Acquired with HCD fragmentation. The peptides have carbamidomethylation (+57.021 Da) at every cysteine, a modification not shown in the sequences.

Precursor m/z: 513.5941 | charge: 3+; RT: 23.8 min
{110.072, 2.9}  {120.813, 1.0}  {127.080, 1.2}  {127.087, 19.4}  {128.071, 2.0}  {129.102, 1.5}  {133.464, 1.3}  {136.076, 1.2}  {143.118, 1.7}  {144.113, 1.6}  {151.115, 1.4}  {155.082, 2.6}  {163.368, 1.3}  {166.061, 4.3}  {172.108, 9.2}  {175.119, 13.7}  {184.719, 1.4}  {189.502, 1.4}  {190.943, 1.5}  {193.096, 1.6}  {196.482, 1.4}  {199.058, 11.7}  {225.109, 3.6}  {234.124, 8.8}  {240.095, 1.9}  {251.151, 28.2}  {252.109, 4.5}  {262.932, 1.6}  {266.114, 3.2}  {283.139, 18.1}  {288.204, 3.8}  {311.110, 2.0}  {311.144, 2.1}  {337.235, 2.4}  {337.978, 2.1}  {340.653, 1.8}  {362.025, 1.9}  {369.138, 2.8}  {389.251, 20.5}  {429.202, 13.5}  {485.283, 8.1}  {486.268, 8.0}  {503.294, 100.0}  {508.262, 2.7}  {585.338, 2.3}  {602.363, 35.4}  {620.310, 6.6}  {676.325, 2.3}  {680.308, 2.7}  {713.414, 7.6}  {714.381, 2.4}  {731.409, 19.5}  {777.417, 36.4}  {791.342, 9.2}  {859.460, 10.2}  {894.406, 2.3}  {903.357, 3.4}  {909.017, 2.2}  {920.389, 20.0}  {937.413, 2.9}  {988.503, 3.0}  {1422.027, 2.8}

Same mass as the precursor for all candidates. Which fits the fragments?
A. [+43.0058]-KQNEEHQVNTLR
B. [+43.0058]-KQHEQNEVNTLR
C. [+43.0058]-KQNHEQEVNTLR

C, peptide [+43.0058]-KQNHEQEVNTLR. Matching the b and y ions to the spectrum gives 8 for A, 9 for B and 13 for C.

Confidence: 99%
What each peak is:
175.119,y1
288.204,y2
389.251,y3
503.294,y4
602.363,y5
731.409,y6
859.460,y7
988.503,y8
620.310,y10 2+
172.108,b1
680.308,b5
340.653,b5 2+
937.413,b7
485.283,y4-H2O
486.268,y4-NH3
585.338,y5-NH3
714.381,y6-NH3
283.139,b2-NH3
791.342,b6-NH3
920.389,b7-NH3
144.113,a1
252.109,int. NH
110.072,imm. H